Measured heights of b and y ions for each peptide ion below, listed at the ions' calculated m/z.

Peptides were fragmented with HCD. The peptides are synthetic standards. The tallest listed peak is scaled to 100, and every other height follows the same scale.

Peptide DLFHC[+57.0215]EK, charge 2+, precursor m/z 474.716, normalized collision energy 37
147.113/18 y1
229.118/22 b2
276.155/6 y2
287.126/33 y4^2
360.660/16 y5^2
417.202/4 y6^2
436.186/100 y3
513.246/5 b4
573.245/64 y4
673.276/1 b5
720.313/39 y5
833.397/1 y6

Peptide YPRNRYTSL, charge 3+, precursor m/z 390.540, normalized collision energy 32
132.102/47 y1
219.134/13 y2
261.123/2 b2
344.188/44 b5^2
377.198/6 y6^2
425.720/8 b6^2
476.243/26 b7^2
503.775/100 y8^2
519.759/22 b8^2
531.267/3 b4
753.389/9 y6
951.480/4 b7

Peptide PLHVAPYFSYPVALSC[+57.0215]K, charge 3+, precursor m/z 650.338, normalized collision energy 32
147.113/7 y1
211.144/4 b2
259.658/2 b5^2
307.143/13 y2
308.184/12 b6^2
348.203/11 b3
387.713/54 y7^2
389.716/6 b7^2
394.175/27 y3
447.271/17 b4
463.250/7 b8^2
469.244/6 y8^2
506.766/7 b9^2
507.260/20 y4
518.309/40 b5
578.297/45 y5
588.298/1 b10^2
615.361/5 b6
636.824/1 b11^2
677.365/20 y6
774.418/100 y7
778.419/25 b14^2
778.425/25 b7
925.493/8 b8
937.481/7 y8
1012.525/15 b9
1024.513/7 y9
1171.582/1 y10
1175.588/6 b10

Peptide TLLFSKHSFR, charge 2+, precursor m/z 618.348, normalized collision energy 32
175.119/15 y1
215.139/100 b2
322.187/4 y2
328.223/31 b3
337.690/3 y5^2
381.206/13 y6^2
409.219/21 y3
454.741/45 y7^2
475.292/4 b4
511.283/81 y8^2
546.278/54 y4
562.324/3 b5
567.825/17 y9^2
674.373/23 y5
761.405/75 y6
908.474/93 y7
1021.558/66 y8
1061.578/2 b9
1134.642/1 y9

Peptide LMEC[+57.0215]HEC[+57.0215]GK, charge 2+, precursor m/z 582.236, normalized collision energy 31
147.113/15 y1
245.132/32 b2
374.174/15 b3
460.173/22 y7^2
525.694/76 y8^2
630.266/26 y5
790.297/27 y6
919.340/100 y7

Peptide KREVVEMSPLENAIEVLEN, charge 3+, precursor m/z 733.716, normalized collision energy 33
133.061/48 y1
262.103/15 y2
285.203/1 b2
371.216/2 b6^2
375.187/7 y3
414.246/1 b3
436.737/2 b7^2
480.253/4 b8^2
513.314/2 b4
528.779/4 b9^2
585.321/9 b10^2
649.842/16 b11^2
706.864/32 b12^2
716.383/2 y6
741.425/9 b6
742.382/100 b13^2
798.924/45 b14^2
863.446/99 b15^2
872.466/8 b7
912.980/45 b16^2
959.498/8 b8
969.522/10 b17^2
1034.043/3 b18^2
1169.635/3 b10
1298.677/3 b11